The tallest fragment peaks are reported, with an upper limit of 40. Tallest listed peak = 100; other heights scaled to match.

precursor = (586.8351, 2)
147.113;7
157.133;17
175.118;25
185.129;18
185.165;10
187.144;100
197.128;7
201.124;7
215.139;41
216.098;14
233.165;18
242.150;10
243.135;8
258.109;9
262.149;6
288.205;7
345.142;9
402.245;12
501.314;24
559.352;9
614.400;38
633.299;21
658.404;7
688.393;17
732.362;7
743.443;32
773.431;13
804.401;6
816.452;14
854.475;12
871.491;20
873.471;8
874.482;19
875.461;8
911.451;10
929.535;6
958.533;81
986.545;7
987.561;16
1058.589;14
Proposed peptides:
* TLSQELVNLR (0.99)
Elemental formula: C50H89N15O17
Calculated monoisotopic mass: 1171.6561 Da
Precursor error: -0.4 ppm
Intensity explained: 63%
Bonds covered: 8 of 9
Protein match: Microtubule-associated tumor suppressor 1 (MTUS1, Q9ULD2)
Residues: 956-965
Organism: Homo sapiens
Order not shown by the fragments: T1-L2
Peak annotations: y1 +R (175.118), y2 +L (288.205), y3 +N (402.245), y4 +V (501.314), y5 +L (614.400), y6 +E (743.443), y7 +Q (871.491), y8 +S (958.533), b2 +TL (215.139), y7-NH3 (854.475), b2-H2O (197.128), a2 (187.144), internal-LS (201.124), internal-SQ (216.098), internal-EL (243.135), internal-QE (258.109), internal-SQE (345.142)

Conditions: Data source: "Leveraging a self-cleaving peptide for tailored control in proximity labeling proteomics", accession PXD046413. The sample originates from Homo sapiens. Sample conditions: material: cells; extract: streptavidin pull-down of biotinylated proteins. Protease for the digest: trypsin. Instrument | Q Exactive HF. The peak lists were processed by MaxQuant, which moves fragments of known charge to their 1+ m/z.